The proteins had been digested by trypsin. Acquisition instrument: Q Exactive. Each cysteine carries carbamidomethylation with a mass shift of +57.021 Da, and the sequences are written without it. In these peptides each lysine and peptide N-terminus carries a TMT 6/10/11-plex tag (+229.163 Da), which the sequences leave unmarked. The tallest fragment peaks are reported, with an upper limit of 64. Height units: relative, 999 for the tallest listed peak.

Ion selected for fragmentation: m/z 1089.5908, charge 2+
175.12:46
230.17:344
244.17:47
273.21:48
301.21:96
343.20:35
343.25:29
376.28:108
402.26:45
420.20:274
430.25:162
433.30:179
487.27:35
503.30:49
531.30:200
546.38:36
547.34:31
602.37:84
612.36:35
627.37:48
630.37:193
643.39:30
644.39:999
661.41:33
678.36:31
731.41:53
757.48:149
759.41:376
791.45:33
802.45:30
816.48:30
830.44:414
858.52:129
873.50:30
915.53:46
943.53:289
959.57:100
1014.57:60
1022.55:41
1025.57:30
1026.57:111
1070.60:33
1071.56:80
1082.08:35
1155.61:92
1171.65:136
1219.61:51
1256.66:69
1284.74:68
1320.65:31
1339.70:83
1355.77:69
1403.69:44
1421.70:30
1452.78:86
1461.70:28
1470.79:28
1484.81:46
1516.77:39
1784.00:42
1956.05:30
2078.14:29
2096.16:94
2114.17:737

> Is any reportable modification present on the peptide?
Yes. Present: oxidation on M8.

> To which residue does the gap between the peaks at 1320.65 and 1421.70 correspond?
The observed gap, 101.05, agrees with the residue mass of threonine (T), 101.05.

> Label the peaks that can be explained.
y1 +K = 376.28 | y2 +G = 433.30 | y3 +N = 547.34 | y4 +P = 644.39 | y5 +L = 757.48 | y6 +T = 858.52 | y7 +T = 959.57 | b1 +A = 301.21 | b2 +E = 430.25 | b3 +T = 531.30 | b4 +V = 630.37 | b5 +E = 759.41 | b6 +A = 830.44 | b7 +L = 943.53 | b9 +M[Oxidation]E = 1219.61 | b10 +T = 1320.65 | b11 +T = 1421.70 | y4-NH3 = 627.37 | y8-H2O = 1070.60 | y9-CH4SO = 1171.65 | y10-CH4SO = 1284.74 | y11-CH4SO = 1355.77 | y12-CH4SO = 1484.81 | b4-H2O = 612.36 | b8-CH4SO = 1026.57 | b9-CH4SO = 1155.61 | b10-CH4SO = 1256.66 | b11-H2O = 1403.69 | b12-CH4SO = 1470.79 | b12-H2O = 1516.77 | a1 = 273.21 | a2 = 402.26 | a3 = 503.30 | a4 = 602.37 | a5 = 731.41 | a6 = 802.45 | a7 = 915.53 | tag ion = 230.17

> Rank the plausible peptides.
AETVEALM[Oxidation]ETTLPNGK
Probability correct: 99%